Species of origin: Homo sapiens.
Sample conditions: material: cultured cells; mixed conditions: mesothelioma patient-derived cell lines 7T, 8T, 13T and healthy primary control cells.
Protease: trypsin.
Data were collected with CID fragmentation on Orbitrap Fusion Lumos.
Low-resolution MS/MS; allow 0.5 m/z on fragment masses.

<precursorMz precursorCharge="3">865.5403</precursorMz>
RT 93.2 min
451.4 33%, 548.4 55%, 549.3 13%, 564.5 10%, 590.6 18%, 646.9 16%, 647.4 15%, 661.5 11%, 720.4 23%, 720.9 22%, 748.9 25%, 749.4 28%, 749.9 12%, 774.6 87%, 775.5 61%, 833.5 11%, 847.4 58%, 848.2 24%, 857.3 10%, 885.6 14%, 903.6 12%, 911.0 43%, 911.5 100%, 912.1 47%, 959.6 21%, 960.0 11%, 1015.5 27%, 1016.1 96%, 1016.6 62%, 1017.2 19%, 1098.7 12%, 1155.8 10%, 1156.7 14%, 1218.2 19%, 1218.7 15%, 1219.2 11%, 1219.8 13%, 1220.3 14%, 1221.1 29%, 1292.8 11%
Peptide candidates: {"[TMTpro]-IAK[TMTpro]EEIFGPVQPILK[TMTpro]": "99%"}
Molecular formula: C104[13C]21H207N21[15N]6O30 | Mass error: -1.5 ppm | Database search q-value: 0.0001 | Taxon: Homo sapiens | Stretches of unproven order: I1-E5, P9-V10
Peak assignments:
| m/z | ion |
|---|---|
| 451.4 | y1 |
| 564.5 | y2 |
| 590.6 | b5^2 |
| 646.9 | b6^2 |
| 720.4 | b7^2 |
| 749.4 | b8^2 |
| 774.6 | y4 |
| 847.4 | b10^2 |
| 885.6 | y5-NH3 |
| 903.6 | b3-H2O |
| 911.5 | b11^2 |
| 959.6 | b12^2 |
| 1016.1 | b13^2 |
| 1098.7 | y7 |
| 1155.8 | y8 |
| 1292.8 | b6 |